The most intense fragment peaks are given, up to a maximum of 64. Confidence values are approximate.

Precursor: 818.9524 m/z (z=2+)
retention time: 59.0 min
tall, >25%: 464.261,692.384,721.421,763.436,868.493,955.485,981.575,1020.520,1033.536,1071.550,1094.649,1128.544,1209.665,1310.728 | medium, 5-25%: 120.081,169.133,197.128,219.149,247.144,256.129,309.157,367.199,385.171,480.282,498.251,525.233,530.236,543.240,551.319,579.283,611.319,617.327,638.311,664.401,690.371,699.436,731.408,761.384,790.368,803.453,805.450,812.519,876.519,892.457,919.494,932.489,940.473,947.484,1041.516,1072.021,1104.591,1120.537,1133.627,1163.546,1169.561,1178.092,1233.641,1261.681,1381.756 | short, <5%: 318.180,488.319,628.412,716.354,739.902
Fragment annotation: 367.199 is y3 +GYK, 480.282 is y4 +L, 551.319 is y5 +A, 664.401 is y6 +L, 721.421 is y7 +G, 868.493 is y8 +F, 981.575 is y9 +I, 1094.649 is y10 +I, 1209.665 is y11 +D, 1310.728 is y12 +T, 1381.756 is y13 +A, 739.902 is y14++ +P, 256.129 is b3 +TGP, 543.240 is b6 +ATD, 731.408 is y14-NH3++, 309.157 is b4-H2O, 525.233 is b6-H2O, 638.311 is b7-H2O, 955.485 is b10-H2O, 318.180 is internal IFG, 385.171 is internal PATD, 498.251 is internal PATDI, 120.081 is Imm-F
Candidate sequences: {"TGPATDIIFGLALGYK": "secure"}
Modified residues: none; Formula: C77H121N17O22; Mass error: +1.9 ppm; Share of listed intensity explained: 43%; Bonds covered: 12 of 15; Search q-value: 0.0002; Source protein: H(+)-exporting diphosphatase (PPAR00522_LOCUS9440, A0A6U0VPJ2); Precursor neutral mass: 1635.890 Da

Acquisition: Species: Polytomella sp. SAG 198.80. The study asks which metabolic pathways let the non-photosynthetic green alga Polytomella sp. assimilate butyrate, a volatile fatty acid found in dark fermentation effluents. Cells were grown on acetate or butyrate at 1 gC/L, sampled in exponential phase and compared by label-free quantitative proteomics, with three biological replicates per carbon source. Conditions of this sample: strain: SAG 198.80; material: cells; medium: HBP medium with butyrate (1 gC/L); time: exponential growth phase. Proteins were subjected to digestion with trypsin. Instrument of acquisition: Q Exactive HF.